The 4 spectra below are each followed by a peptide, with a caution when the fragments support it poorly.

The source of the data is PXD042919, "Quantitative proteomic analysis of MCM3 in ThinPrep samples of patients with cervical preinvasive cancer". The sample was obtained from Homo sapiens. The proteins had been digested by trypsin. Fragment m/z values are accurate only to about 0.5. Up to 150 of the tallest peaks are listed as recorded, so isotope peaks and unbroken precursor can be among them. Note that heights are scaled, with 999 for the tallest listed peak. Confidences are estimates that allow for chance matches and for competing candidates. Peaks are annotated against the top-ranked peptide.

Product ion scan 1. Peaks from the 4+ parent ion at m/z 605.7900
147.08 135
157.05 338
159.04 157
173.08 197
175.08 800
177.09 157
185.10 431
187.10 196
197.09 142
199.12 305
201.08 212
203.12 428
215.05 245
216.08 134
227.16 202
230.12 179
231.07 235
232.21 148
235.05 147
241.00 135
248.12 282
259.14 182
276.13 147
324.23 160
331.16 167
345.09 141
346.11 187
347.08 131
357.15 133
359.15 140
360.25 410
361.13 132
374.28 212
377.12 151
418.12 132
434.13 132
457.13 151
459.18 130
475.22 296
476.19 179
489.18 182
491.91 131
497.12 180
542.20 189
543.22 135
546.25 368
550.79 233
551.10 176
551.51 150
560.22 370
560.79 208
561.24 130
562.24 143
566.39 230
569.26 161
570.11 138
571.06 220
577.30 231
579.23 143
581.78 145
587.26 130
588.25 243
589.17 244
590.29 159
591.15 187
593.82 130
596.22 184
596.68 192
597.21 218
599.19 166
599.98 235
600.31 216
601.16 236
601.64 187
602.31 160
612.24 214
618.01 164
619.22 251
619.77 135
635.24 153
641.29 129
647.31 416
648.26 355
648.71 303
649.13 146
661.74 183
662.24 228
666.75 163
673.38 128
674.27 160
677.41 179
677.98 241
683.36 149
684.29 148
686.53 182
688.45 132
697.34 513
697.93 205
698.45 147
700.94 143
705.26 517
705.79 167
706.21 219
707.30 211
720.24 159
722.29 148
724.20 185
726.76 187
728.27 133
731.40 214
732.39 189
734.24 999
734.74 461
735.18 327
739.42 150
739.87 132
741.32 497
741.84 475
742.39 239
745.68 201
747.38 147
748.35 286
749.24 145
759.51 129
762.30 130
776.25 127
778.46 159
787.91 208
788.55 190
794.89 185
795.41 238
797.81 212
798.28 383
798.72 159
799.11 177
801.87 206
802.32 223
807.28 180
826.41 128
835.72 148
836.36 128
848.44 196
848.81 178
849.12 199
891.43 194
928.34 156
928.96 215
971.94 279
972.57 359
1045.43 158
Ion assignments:
y1: 147.08
y3: 360.25
y4: 475.22
y5: 546.25
y6: 647.31
y7: 748.35
y8: 891.43
y13++: 741.32
y15++: 848.44
y17++: 971.94
y18++: 1045.43
y18+++: 697.34
b2: 203.12
b3: 331.16
b12++: 700.94
b2-H2O: 185.10
a2: 175.08
y11++ or y17+++: 648.71
y14++ or a7: 798.28
y3 isotope: 361.13
y7 isotope: 749.24
Best match: TTQFSC(cam)TLGEKFEE(me)TTADGRK [possible, 60%]; else TTQFSC(cam)TLGEK(me)FEETTADGRK [unlikely, 10%]; else TTQFSC(cam)TLGEKFE(me)ETTADGRK [unlikely, 10%]; else TTQFSC(cam)TLGE(me)KFEETTADGRK [unlikely, 5%]
These differ only in where the modification sits.
Protein match: Fatty acid-binding protein 5 (FABP5, Q01469)

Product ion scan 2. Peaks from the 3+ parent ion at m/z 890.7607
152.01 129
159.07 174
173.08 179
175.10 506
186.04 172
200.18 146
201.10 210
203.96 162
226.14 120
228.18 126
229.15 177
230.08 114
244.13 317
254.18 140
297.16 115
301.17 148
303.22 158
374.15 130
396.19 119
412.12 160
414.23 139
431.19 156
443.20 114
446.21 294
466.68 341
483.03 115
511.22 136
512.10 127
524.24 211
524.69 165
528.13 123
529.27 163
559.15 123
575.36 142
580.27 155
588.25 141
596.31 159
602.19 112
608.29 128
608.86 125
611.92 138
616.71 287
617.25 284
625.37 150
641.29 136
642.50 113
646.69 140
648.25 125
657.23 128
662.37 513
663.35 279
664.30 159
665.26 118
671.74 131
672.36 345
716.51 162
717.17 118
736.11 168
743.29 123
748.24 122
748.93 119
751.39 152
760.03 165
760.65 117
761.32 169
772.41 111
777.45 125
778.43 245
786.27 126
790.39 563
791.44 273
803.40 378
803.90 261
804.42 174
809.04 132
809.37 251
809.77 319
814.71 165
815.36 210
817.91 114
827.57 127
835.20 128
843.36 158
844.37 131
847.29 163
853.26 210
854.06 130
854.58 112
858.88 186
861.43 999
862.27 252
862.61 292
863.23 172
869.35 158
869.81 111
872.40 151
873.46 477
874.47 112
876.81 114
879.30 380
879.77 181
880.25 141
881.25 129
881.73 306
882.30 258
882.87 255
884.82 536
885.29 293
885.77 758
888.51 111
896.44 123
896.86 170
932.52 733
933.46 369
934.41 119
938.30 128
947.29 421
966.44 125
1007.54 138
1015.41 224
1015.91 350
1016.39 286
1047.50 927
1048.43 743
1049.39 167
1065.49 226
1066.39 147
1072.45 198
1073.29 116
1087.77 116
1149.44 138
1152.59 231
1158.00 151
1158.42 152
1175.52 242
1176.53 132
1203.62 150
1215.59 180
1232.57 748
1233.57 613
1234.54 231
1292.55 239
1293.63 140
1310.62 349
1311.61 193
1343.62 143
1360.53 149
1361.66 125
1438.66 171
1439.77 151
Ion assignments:
y1: 175.10
y2: 303.22
y3: 446.21
y4: 575.36
y5: 662.37
y6: 790.39
y7: 861.43
y8: 932.52
y8++: 466.68
y9: 1047.50
y10: 1175.52
y11: 1232.57
y13++: 716.51
y14++: 760.03
y15++: 803.40
y18++: 947.29
y19++: 1015.91
b2: 229.15
b4: 414.23
b5: 528.13
b6: 641.29
b7: 778.43
b8: 879.30
b9: 966.44
b10: 1065.49
b11: 1152.59
b13: 1310.62
b14: 1438.66
y11-NH3: 1215.59
b5-NH3: 511.22
b7-NH3: 761.32
a2: 201.10
y6-H2O or y22+++: 772.41
y17++ or b18-H2O++: 896.44
precursor-H2O+++: 884.82
y5 isotope: 663.35
y6 isotope: 791.44
y7 isotope: 862.27
y8 isotope: 933.46
b10 isotope: 1066.39
y10 isotope: 1176.53
y11 isotope: 1233.57
b13 isotope: 1311.61
b14 isotope: 1439.77
Best match: LDQGNLHTSVSSAQGQDAAQSEE(me)KR [likely, 75%]; else LDQGNLHTSVSSAQGQDAAQSE(me)EKR [unlikely, 15%]
These differ only in where the modification sits.
Protein match: Cornulin (CRNN, Q9UBG3)

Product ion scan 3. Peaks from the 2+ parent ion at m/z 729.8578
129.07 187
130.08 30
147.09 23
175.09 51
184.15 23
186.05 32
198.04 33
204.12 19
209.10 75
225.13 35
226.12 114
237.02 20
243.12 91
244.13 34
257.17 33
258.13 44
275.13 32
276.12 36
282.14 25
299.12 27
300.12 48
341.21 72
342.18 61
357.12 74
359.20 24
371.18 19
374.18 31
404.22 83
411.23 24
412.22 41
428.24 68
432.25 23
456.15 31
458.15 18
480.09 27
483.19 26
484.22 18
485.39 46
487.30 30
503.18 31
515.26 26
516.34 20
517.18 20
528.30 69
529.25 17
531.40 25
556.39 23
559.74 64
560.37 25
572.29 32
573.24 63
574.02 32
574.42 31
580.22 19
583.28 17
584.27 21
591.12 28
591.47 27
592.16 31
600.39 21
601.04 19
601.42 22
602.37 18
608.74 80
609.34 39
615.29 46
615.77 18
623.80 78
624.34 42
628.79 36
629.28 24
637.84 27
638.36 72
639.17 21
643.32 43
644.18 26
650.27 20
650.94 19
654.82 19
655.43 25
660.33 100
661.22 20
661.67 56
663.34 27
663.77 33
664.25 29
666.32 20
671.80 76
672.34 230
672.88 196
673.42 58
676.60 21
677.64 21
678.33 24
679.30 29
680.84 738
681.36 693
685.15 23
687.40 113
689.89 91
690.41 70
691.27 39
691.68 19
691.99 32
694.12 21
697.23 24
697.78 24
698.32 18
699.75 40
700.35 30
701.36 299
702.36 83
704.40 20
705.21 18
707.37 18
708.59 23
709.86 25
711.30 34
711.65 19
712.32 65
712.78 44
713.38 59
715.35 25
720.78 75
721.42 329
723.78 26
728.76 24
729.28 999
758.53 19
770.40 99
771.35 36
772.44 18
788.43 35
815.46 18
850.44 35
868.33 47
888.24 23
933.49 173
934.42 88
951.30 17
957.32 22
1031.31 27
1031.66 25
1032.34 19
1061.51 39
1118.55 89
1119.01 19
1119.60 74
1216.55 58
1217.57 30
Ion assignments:
y1: 175.09
y2: 276.12
y3: 404.22
y4: 503.18
y6: 701.36
y7: 868.33
y10: 1216.55
y10++: 608.74
y11++: 672.88
b2: 243.12
b3: 300.12
b4: 428.24
b9++: 528.30
y7-H3PO4: 770.40
y8-H3PO4: 933.49
y9-H3PO4: 1061.51
y10-H3PO4: 1118.55
y10-H3PO4++: 559.74
y11-H3PO4++: 623.80
b2-H2O: 225.13
b2-NH3: 226.12
b3-H2O: 282.14
b4-NH3: 411.23
b5-H2O: 573.24
b6-H3PO4: 660.33
precursor-H3PO4++: 680.84
precursor-H2O++: 720.78
b6-H3PO4 isotope: 661.22
y6 isotope: 702.36
y7-H3PO4 isotope: 771.35
y8-H3PO4 isotope: 934.42
y10 isotope: 1217.57
Best match: NKGKYS(ph)PTVQTR [confident, 98%]
Intensity explained: 34%
Protein match: Periplakin (PPL, O60437)

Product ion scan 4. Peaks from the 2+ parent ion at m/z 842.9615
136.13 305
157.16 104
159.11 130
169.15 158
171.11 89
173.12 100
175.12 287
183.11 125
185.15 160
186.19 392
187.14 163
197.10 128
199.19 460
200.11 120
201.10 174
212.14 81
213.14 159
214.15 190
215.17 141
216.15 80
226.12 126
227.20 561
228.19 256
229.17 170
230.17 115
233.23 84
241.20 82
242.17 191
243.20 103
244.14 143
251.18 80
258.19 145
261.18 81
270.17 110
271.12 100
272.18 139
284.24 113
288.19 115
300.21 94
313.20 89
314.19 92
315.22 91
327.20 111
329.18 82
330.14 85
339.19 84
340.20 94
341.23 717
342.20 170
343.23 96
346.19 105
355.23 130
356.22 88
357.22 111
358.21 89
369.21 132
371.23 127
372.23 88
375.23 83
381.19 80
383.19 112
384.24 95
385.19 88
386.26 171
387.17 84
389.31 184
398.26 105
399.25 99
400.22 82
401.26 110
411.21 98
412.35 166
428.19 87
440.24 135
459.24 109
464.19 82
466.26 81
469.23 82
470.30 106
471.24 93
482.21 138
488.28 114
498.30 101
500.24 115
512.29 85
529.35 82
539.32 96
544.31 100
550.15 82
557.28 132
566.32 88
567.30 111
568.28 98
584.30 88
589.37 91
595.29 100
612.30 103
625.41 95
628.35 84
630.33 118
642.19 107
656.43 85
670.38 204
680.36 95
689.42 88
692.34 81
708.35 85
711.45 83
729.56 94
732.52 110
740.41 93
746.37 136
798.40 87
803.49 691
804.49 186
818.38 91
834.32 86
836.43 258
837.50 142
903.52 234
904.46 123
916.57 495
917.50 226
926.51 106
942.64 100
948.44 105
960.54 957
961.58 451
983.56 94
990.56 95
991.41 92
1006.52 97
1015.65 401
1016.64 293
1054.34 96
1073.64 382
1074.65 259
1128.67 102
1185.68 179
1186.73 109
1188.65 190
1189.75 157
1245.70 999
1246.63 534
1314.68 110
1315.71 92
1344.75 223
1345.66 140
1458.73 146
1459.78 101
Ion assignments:
y1: 175.12
y2: 288.19
y3: 389.31
y4: 488.28
y5: 589.37
y6: 732.52
y8: 903.52
y9: 960.54
y10: 1073.64
y11: 1188.65
y12: 1245.70
y13: 1344.75
y14: 1458.73
b2: 227.20
b3: 341.23
b4: 440.24
b6: 612.30
y1-H2O: 157.16
y2-H2O: 270.17
y3-H2O: 371.23
y4-H2O: 470.30
b6-NH3: 595.29
b7-NH3: 708.35
a2: 199.19
a3: 313.20
a4: 412.35
y8 isotope: 904.46
y9 isotope: 961.58
y10 isotope: 1074.65
y11 isotope: 1189.75
y12 isotope: 1246.63
y13 isotope: 1345.66
y14 isotope: 1459.78
Best match: ILNVGDIGGNE(me)TVTLR [probable, 85%]
Intensity explained: 36%
Protein match: Protein-glutamine gamma-glutamyltransferase K (TGM1, P22735)